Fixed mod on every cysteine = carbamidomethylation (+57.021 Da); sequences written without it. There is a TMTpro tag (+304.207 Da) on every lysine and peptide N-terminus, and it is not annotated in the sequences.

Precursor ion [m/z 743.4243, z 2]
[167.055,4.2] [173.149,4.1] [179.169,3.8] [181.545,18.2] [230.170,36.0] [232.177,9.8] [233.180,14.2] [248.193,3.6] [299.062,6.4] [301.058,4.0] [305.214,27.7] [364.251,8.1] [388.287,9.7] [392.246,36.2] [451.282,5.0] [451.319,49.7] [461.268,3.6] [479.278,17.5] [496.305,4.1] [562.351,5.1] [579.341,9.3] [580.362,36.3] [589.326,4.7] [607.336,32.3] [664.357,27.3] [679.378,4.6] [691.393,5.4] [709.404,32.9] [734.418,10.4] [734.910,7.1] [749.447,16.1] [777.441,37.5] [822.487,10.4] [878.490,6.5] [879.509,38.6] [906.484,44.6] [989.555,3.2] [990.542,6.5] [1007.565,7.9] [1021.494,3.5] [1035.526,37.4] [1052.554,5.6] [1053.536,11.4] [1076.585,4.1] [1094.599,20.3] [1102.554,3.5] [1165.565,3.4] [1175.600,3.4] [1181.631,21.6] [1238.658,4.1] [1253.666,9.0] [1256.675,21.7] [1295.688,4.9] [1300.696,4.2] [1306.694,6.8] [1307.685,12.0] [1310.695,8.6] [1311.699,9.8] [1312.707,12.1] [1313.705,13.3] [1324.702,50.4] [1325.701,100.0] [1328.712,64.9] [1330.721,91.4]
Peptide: SSQGLEEK
Match confidence: 99%
Other possibilities: none close
PTMs: only the fixed ones; Molecular formula: C51[13C]14H110N12[15N]4O22; Calculated mass: 1484.8332 Da; Bonds covered: 7 of 7; Protein's organism: Mus musculus; Neutral mass: 1484.834 Da
Assigned peaks: {"451.32": "y1 +K", "580.36": "y2 +E", "709.40": "y3 +E", "822.49": "y4 +L", "879.51": "y5 +G", "1007.57": "y6 +Q", "1094.60": "y7 +S", "392.25": "b1 +S", "479.28": "b2 +S", "607.34": "b3 +Q", "664.36": "b4 +G", "777.44": "b5 +L", "906.48": "b6 +E", "1035.53": "b7 +E", "562.35": "y2-18", "691.39": "y3-18", "989.56": "y6-18", "990.54": "y6-17", "1076.59": "y7-18", "461.27": "b2-18", "589.33": "b3-18", "364.25": "a1", "451.28": "a2", "579.34": "a3", "749.45": "a5", "878.49": "a6", "734.42": "p-18^2+", "734.91": "p-17^2+", "305.21": "intact tag"}

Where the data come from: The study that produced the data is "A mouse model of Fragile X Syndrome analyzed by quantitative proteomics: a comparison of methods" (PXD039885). Sample species: Mus musculus. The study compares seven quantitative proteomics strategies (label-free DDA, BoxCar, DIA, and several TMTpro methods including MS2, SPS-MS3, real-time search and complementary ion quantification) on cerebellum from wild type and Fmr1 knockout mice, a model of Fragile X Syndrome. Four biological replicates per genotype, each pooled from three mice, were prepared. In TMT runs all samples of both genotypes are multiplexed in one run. Enzyme used for proteolysis: trypsin. Peptides were fragmented with HCD and the spectra were recorded on Orbitrap Eclipse.